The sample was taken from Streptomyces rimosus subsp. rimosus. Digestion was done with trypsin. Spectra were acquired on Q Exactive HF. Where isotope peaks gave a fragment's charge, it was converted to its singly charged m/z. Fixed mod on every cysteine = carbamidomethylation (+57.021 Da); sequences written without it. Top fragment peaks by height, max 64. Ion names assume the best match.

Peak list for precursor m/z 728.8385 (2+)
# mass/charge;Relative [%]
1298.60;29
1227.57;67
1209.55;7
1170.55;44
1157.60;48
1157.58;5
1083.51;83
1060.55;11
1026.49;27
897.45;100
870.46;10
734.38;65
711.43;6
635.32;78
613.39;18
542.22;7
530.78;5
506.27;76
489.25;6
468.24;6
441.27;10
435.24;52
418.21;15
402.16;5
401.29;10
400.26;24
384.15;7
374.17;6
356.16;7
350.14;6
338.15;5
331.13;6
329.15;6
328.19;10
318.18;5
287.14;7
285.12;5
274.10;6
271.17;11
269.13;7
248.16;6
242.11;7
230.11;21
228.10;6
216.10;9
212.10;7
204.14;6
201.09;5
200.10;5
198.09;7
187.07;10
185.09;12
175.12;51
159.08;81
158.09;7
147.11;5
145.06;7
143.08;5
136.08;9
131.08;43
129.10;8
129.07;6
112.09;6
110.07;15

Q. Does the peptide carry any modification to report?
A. Nope.

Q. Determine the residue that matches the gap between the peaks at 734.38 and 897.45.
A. Gap 163.07: tyrosine (Y), residue mass 163.06.

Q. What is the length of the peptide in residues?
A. Number of residues: 14.

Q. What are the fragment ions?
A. 175.12 y1 +R; 435.24 y3 +PY; 506.27 y4 +A; 635.32 y5 +E; 734.38 y6 +V; 897.45 y7 +Y; 1026.49 y8 +E; 1083.51 y9 +G; 1170.55 y10 +S; 1227.57 y11 +G; 1298.60 y12 +A; 159.08 b2 +SA; 230.11 b3 +A; 287.14 b4 +G; 374.17 b5 +S; 158.09 y1-NH3; 418.21 y3-NH3; 489.25 y4-NH3; 1209.55 y11-H2O; 212.10 b3-H2O; 269.13 b4-H2O; 356.16 b5-H2O; 542.22 b7-H2O; 131.08 a2; 129.07 int AG; 143.08 int AA; 145.06 int GS; 187.07 int GE; 198.09 int AGS-H2O; 200.10 int AAG; 201.09 int EA; 216.10 int AGS; 274.10 int SGE; 331.13 int GSGE; 350.14 int GEY; 112.09 imm R-NH3; 136.08 imm Y

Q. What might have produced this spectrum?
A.
1) SAAGSGEYVEAPYR | confident

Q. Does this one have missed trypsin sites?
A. Zero.

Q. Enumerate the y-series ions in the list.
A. y1, y3, y4, y5, y6, y7, y8, y9, y10, y11 and y12.

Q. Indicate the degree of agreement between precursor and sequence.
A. The error is -0.4 ppm relative to the theoretical m/z of 728.8388.